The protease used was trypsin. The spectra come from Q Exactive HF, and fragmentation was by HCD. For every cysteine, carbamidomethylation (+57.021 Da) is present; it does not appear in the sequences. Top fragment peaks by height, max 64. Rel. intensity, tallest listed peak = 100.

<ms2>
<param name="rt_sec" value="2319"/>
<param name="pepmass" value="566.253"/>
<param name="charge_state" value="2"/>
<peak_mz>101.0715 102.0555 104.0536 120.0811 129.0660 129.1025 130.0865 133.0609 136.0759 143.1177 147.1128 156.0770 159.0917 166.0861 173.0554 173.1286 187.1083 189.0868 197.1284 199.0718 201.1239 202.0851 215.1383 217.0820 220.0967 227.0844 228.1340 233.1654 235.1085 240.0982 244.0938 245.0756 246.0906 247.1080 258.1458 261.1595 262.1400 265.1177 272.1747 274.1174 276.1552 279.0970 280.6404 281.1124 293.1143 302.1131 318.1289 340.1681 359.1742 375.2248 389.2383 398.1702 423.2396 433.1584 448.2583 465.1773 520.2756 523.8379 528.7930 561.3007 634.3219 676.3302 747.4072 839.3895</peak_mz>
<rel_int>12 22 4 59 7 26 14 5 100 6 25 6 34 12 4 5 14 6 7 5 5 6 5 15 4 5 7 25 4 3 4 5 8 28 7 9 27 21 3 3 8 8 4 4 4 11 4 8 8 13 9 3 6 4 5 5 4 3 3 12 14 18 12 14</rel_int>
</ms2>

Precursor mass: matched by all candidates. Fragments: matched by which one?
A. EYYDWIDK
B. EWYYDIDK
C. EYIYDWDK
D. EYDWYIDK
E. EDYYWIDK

A

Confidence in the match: 0.99
Assigned peaks: 136.0759 [imm. Y], 159.0917 [imm. W], 262.1400 [y(2)], 129.1025 [y(1)-H2O], 147.1128 [y(1)], 102.0555 [a(1)], 265.1177 [a(2)], 676.3302 [y(5)], 839.3895 [y(6)], 130.0865 [y(1)-NH3], 375.2248 [y(3)], 561.3007 [y(4)], 302.1131 [int(DW)], 279.0970 [int(YD)], 465.1773 [int(YDW)], 293.1143 [b(2)], 274.1174 [int(DW-CO)]